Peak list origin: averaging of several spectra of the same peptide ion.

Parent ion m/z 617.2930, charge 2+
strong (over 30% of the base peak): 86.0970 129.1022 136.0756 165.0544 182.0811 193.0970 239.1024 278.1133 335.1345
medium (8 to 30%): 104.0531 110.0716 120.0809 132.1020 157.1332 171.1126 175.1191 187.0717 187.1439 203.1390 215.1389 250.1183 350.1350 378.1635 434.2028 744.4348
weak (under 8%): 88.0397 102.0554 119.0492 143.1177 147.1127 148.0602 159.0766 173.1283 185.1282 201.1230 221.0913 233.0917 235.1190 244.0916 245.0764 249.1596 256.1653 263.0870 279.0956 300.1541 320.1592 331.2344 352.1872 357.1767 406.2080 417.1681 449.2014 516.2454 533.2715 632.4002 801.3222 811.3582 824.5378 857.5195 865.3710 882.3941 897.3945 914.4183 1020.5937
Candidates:
1) NYGVVYDALGY	99%
PTMs: none; Calculated monoisotopic mass: 1232.5714 Da; Share of listed intensity explained: 65%; Source protein: Outer membrane porin F (ompF, P02931); Protein's organism: Escherichia coli; Order not shown by the fragments: N1-Y2, Y6-D7
What each peak is:
y1 +Y 182.0811
y2 +G 239.1024
y3 +L 352.1872
b2 +NY 278.1133
b3 +G 335.1345
b4 +V 434.2028
b5 +V 533.2715
b7 +YD 811.3582
b8 +A 882.3941
y2-18 221.0913
b5-17 516.2454
b8-17 865.3710
a2 250.1183
a4 406.2080
internal-LG-28 143.1177
internal-AL-28 157.1332
internal-DA-28 159.0766
internal-LG 171.1126
internal-AL 185.1282
internal-DA 187.0717
internal-GVV 256.1653
internal-YD 279.0956
internal-DAL 300.1541
internal-YGV 320.1592
internal-YDA 350.1350
internal-DALG 357.1767
internal-VYD 378.1635
internal-VYDA 449.2014
immonium L/I 86.0970
immonium D 88.0397
immonium Y 136.0756

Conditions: The sample originates from Escherichia coli. Fragmentation | HCD.